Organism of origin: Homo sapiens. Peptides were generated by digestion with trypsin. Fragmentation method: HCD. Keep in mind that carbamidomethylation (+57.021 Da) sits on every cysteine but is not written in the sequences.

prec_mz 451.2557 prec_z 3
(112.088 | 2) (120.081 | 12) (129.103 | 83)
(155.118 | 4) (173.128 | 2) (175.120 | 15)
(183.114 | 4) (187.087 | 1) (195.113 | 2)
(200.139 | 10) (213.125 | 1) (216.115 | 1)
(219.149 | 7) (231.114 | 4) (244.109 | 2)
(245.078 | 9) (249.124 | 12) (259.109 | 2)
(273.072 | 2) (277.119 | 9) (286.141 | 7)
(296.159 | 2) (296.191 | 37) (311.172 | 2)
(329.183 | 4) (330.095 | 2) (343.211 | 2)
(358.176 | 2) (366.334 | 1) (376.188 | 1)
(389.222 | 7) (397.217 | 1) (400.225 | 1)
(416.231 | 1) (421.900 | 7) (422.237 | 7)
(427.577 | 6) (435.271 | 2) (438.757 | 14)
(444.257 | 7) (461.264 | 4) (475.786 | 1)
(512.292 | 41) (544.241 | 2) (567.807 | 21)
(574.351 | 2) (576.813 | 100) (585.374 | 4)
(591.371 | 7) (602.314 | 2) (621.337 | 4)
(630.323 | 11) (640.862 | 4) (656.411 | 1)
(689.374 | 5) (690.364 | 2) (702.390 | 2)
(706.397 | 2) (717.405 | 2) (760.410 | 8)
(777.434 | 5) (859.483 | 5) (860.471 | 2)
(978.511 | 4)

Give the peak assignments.
y1 (175.12), y4 (591.37), y4^2+ (296.19), y5 (706.40), y6 (777.43), y6^2+ (389.22), y7^2+ (438.76), y8^2+ (512.29), y9^2+ (576.81), y10^2+ (640.86), y10^3+ (427.58), b2 (200.14), b3 (329.18), y3-NH3 (461.26), y4-NH3 (574.35), y5-NH3 (689.37), y6-NH3 (760.41), y7-NH3 (859.48), y9-H2O^2+ (567.81), b2-NH3 (183.11), b3-H2O (311.17), int EF-CO (249.12), int EF-H2O (259.11), int EF (277.12), int VAD (286.14), int EFV-H2O (358.18), int EFV (376.19), R-NH3 immonium (112.09), F immonium (120.08)

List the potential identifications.
AKEFVADIFRR (99%)